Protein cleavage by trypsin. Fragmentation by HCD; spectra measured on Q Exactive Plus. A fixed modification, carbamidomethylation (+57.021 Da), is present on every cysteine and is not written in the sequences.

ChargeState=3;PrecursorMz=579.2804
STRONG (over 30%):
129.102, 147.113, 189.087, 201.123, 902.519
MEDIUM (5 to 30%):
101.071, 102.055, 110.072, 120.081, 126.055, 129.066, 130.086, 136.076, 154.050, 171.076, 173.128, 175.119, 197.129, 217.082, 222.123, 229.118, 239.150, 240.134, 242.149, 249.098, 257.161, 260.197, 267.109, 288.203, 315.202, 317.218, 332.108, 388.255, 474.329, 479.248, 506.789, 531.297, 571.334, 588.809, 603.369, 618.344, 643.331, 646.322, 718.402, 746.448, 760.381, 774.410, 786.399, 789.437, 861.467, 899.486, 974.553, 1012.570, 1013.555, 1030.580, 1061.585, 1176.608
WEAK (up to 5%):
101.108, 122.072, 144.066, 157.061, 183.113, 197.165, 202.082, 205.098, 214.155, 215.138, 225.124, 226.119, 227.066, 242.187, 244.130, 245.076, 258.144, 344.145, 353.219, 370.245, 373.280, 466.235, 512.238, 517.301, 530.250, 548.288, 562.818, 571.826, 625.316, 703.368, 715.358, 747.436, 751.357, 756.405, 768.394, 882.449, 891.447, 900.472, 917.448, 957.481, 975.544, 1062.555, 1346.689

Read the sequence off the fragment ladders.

The precursor, m/z 579.2804 with charge state 3+, has neutral mass 1734.819 Da.

y ions in order from the C-terminus, measured from water plus a proton (19.018):
y1 147.113: +128.095 = K
y2 260.197: +113.084 = L/I
y3 317.218: +57.021 = G
y4 388.255: +71.037 = A
y5 517.301: +129.046 = E
y6 618.344: +101.043 = T
y8 861.467: +243.123 = a mass that would fit D + K, or R + S
y9 974.553: +113.086 = L/I
y10 1061.585: +87.032 = S
y11 1176.608: +115.023 = a mass that would fit D
The whole peptide (MH+) lies 559.22 above the last y ion, matching a gap of unknown composition

We read the b series from the N-terminus, starting from a proton (1.007):
b2 217.082: +216.075 = a mass that would fit D + T, or E + S
b3 332.108: +115.026 = D

b 332.108 plus y 1176.608 differs from the neutral mass plus two protons by 228.12 = a mass that would fit D + L/I, or E + V

The steps fix <216.075>D<228.12><115.023>SL<243.123>TEAGLK, where a mass stands for residues that they leave open. Read L as L or I.

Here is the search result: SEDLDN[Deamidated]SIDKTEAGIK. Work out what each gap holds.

SE accounts for the 216.075 gap (calc. 216.075).
LD accounts for the 228.12 gap (calc. 228.111).
N[Deamidated] accounts for the 115.023 gap (calc. 115.027).
DK accounts for the 243.123 gap (calc. 243.122).
The peptide's calculated mass is 1734.816 Da.

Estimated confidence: confident
Marked peaks:
- 147.113: y1
- 260.197: y2
- 317.218: y3
- 388.255: y4
- 517.301: y5
- 618.344: y6
- 861.467: y8
- 974.553: y9
- 1061.585: y10
- 531.297: y10^2
- 1176.608: y11
- 588.809: y11^2
- 646.322: y12^2
- 760.381: y14^2
- 217.082: b2
- 332.108: b3
- 129.102: y1-H2O
- 130.086: y1-NH3
- 242.187: y2-H2O
- 370.245: y4-H2O
- 189.087: a2
- 242.149: internal-AGI
- 344.145: internal-DLD
- 101.108: immonium K
- 102.055: immonium E